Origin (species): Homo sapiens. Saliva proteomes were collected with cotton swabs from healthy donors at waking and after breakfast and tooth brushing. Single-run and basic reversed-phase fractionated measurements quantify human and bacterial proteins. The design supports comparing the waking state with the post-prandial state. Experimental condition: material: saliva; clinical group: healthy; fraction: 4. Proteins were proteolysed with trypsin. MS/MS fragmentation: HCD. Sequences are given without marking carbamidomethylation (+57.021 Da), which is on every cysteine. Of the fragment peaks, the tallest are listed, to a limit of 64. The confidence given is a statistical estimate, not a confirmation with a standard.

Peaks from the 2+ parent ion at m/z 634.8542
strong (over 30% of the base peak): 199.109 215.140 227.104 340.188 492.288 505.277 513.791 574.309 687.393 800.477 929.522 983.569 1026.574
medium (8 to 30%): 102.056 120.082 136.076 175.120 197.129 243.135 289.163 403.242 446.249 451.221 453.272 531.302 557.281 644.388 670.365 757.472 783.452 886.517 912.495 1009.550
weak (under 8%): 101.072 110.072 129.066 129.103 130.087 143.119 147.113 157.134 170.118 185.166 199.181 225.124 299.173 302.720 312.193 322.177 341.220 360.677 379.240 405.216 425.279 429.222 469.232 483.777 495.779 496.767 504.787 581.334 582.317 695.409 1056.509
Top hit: ELPELLQRN[Deamidated]R, likely; ELPELLQR[Deamidated]NR, unlikely; ELPELLQ[Deamidated]RNR, unlikely
The site of the modification is ambiguous.
From protein: Programmed cell death 6-interacting protein (PDCD6IP, Q8WUM4)
Residues: 439-448
Fragment annotation for the first candidate: 101.072 (immonium Q), 102.056 (a1), 175.120 (y1), 199.109 (internal-PE-CO), 215.140 (a2), 225.124 (b2-H2O), 227.104 (internal-PE), 243.135 (b2), 312.193 (a3), 322.177 (b3-H2O), 340.188 (b3), 429.222 (y3-NH3), 446.249 (y3), 451.221 (b4-H2O), 453.272 (internal-LPEL), 469.232 (b4), 504.787 (y8-H2O(2+)), 505.277 (y8-NH3(2+)), 513.791 (y8(2+)), 557.281 (y4-NH3), 574.309 (y4), 581.334 (internal-PELLQ), 582.317 (b5), 670.365 (y5-NH3), 687.393 (y5), 783.452 (y6-NH3), 800.477 (y6), 912.495 (y7-NH3), 929.522 (y7), 1009.550 (y8-NH3), 1026.574 (y8)